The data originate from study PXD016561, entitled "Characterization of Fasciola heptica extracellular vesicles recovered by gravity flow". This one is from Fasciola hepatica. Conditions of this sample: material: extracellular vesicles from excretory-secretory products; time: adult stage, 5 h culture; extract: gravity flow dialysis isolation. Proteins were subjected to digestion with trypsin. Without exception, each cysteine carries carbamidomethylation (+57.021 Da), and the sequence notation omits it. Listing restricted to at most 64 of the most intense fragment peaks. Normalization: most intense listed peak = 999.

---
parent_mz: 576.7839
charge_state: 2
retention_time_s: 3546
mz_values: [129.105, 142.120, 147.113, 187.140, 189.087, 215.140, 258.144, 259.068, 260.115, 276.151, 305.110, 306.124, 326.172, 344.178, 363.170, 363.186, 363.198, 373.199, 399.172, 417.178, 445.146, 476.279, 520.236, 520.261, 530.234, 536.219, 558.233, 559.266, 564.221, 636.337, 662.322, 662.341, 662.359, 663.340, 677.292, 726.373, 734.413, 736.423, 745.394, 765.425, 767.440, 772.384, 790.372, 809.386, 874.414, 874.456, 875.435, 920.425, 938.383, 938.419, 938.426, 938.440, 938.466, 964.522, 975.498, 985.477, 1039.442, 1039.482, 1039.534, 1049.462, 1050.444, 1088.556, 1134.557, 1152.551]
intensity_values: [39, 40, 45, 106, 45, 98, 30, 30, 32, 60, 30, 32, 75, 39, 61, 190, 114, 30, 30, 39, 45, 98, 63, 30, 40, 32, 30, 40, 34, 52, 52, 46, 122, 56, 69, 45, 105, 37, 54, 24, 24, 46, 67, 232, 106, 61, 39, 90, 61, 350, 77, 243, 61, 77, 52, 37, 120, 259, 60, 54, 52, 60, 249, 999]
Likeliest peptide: LTEM(+15.99)WISEK (near certain, 99%)
PTMs: oxidation on M4; Monoisotopic mass: 1151.5533 Da; Precursor mass error: -0.0 ppm; Explained intensity: 47%; Bond coverage: 8 of 8; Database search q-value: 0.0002
Fragment annotation:
147.113: y1
276.151: y2
363.186: y3
476.279: y4
662.359: y5
809.386: y6
938.426: y7
1039.482: y8
520.236: y8++
215.140: b2
344.178: b3
677.292: b5
790.372: b6
258.144: y2-H2O
920.425: y7-H2O
326.172: b3-H2O
772.384: b6-H2O
1152.551: precursor